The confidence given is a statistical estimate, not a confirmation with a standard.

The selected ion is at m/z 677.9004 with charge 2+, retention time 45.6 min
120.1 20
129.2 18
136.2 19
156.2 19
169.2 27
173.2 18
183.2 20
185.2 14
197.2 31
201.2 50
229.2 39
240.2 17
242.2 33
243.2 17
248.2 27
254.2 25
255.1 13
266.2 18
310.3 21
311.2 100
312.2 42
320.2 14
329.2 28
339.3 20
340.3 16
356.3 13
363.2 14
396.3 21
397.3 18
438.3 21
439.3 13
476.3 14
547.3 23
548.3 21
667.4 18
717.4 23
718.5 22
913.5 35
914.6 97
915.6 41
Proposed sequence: AGLSIPVGIALDTK [confident]
Chemical formula: C61H107N15O19 | Calculated mass: 1353.7868 Da | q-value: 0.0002 | Order not fixed by the main ion series: A1-L3, P6-V7, G8-I9, T13-K14
Peaks accounted for: 129.2 = b2 or y1-H2O; 242.2 = b3; 248.2 = y2; 311.2 = b4-H2O; 329.2 = b4; 363.2 = y3; 476.3 = y4; 547.3 = y5; 667.4 = a8; 717.4 = y7; 913.5 = y9

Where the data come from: Biological source: Apis mellifera. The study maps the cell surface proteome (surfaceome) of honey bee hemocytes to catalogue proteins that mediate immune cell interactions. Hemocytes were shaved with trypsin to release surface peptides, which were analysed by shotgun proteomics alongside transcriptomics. Sample conditions: material: hemocytes; extract: cell-surface tryptic shaving peptides. Digestion: trypsin. Measured on Orbitrap Exploris 240 (HCD). Expect fragment mass errors of up to 0.5 m/z.